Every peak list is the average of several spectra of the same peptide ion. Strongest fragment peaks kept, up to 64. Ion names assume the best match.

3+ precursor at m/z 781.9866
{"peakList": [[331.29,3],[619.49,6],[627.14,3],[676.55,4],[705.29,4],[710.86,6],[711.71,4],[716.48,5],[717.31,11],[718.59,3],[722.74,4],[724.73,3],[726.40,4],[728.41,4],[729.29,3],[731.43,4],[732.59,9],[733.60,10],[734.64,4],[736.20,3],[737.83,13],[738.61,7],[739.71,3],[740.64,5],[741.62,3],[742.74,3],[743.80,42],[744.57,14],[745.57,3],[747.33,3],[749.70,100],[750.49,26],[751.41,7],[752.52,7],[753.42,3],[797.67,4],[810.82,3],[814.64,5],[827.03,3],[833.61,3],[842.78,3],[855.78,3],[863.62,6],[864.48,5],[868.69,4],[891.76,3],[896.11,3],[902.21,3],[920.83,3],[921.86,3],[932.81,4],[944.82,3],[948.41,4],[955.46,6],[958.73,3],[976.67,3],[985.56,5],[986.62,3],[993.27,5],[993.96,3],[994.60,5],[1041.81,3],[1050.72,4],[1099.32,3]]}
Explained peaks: 331.29 (y3) | 726.40 (y6) | 955.46 (y8) | 993.96 (b17-H3PO4^2) | 732.59 (y12-NH3^2 or b6-H2O) | 749.70 (parent-H3PO4^3)
Leading candidate: FKETLMNENS[Phospho]DNDS[Phospho]DIAIK (99%)
Modifications: phosphorylation on S10 and phosphorylation on S14
Elemental formula: C91H148N24O42P2S
Bond coverage: 3 of 18
Order not shown by the fragments: F1-D11, N12-D13, S14-I16, A17-K19

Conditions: The specimen is from Plasmodium falciparum. Ions fragmented via CID. Fragment tolerance: 0.5 m/z.